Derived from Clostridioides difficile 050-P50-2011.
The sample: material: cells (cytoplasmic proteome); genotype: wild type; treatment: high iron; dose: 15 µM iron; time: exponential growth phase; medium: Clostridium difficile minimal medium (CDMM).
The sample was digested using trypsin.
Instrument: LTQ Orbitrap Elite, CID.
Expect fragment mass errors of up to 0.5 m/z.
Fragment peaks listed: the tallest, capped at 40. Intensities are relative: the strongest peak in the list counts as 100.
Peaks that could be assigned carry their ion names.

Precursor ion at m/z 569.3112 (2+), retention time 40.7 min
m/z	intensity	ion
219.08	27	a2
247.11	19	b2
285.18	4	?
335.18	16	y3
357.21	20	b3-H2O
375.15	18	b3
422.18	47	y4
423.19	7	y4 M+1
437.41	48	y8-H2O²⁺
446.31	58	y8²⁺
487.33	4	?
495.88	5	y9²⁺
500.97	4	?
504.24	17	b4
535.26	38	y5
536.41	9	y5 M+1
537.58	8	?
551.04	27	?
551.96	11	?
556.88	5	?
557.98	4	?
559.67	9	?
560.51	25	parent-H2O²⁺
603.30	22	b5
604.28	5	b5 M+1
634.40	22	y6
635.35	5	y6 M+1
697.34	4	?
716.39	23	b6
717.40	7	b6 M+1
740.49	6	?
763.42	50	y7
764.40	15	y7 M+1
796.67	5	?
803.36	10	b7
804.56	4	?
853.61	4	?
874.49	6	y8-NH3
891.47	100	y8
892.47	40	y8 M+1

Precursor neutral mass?
First m/z − 1.00728, then × 2: 1136.608 Da.

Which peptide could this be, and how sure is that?
FVQEVISSTK
Confidence in the match: very strong
Other contenders: none

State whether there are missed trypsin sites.
It has none.

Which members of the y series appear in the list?
y3, y4, y5, y6, y7, y8 and y9.

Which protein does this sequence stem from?
2-hydroxyacyl-CoA dehydratase (KRQ00_001266, A0A9P4D8V0), residues 79 to 88 (shared; other genes: 4).